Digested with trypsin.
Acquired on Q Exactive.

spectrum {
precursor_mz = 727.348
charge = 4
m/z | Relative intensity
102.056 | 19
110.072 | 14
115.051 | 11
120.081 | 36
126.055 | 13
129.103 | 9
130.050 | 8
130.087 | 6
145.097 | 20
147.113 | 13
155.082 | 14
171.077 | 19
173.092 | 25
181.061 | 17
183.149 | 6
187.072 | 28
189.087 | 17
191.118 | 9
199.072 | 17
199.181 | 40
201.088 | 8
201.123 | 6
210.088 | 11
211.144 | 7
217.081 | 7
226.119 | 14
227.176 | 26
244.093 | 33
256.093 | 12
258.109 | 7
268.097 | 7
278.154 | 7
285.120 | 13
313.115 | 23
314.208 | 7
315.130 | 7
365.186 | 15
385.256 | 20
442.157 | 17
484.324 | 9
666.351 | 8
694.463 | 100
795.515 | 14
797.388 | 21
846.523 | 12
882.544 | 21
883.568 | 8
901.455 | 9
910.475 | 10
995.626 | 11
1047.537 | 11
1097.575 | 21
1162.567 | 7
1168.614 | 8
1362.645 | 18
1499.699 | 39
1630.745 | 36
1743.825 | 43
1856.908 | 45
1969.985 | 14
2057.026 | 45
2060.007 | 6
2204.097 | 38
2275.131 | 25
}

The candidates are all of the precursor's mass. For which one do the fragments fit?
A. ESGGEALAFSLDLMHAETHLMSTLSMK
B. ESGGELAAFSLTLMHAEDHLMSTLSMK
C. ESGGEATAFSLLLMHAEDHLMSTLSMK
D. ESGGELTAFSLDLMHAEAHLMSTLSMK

C fits best. Matched b and y ions by option: 8 for A, 13 for B, 18 for C and 8 for D.

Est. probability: 0.99
Ions assigned:
mz,ion
102.056,a1
110.072,imm. H
115.051,int GG
120.081,imm. F
129.103,y1-H2O
130.087,y1-NH3
145.097,int AT-CO
147.113,y1
155.082,int AT-H2O
173.092,int AT
187.072,int GE
189.087,a2
199.072,b2-H2O
199.181,int LL-CO
201.088,int EA
201.123,int SL
217.081,b2
227.176,int LL
244.093,int GGE
256.093,b3-H2O
258.109,int GEA
278.154,y2
313.115,b4-H2O
314.208,int SLL
315.130,int GGEA
365.186,y3
442.157,b5-H2O
666.351,y6
797.388,y7
910.475,y8
1047.537,y9
1162.567,y10
1362.645,y12
1499.699,y13
1630.745,y14
1743.825,y15
1856.908,y16
1969.985,y17
2057.026,y18
2204.097,y19
2275.131,y20